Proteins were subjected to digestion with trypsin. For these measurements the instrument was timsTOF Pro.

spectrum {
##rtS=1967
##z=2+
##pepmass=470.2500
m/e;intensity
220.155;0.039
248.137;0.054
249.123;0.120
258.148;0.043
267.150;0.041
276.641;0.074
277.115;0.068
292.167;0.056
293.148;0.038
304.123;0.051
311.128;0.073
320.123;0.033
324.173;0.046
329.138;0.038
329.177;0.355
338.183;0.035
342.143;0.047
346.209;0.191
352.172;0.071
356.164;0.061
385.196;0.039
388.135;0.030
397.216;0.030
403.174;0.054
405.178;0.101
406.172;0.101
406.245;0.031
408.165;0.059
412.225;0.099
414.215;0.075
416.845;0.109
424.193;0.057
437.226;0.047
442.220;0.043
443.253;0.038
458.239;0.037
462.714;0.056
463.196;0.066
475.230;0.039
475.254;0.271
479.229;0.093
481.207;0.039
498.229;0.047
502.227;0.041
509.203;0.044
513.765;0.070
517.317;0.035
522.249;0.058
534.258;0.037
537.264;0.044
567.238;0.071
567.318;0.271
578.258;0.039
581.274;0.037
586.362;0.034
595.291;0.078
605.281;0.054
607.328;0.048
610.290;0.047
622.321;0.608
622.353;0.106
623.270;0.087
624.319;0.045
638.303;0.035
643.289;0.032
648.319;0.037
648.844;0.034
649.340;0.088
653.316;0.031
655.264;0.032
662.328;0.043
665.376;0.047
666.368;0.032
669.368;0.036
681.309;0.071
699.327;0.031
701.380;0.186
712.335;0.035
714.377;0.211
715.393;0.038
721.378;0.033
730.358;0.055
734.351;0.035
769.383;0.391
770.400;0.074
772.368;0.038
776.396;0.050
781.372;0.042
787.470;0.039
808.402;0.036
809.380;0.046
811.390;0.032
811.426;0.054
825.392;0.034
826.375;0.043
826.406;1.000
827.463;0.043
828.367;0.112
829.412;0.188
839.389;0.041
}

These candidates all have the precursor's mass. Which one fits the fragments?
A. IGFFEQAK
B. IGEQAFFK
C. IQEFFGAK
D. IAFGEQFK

A. Matched fragment ions of the b and y series: 6 for A, 3 for B, 1 for C and 1 for D.

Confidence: near certain
Fragment matches:
  346.21 y3
  475.25 y4
  622.32 y5
  769.38 y6
  385.20 y6++
  826.41 y7
  329.18 y3-NH3
  605.28 y5-NH3
  808.40 y7-H2O
  809.38 y7-NH3
  405.18 FEQ internal
  481.21 GFFE internal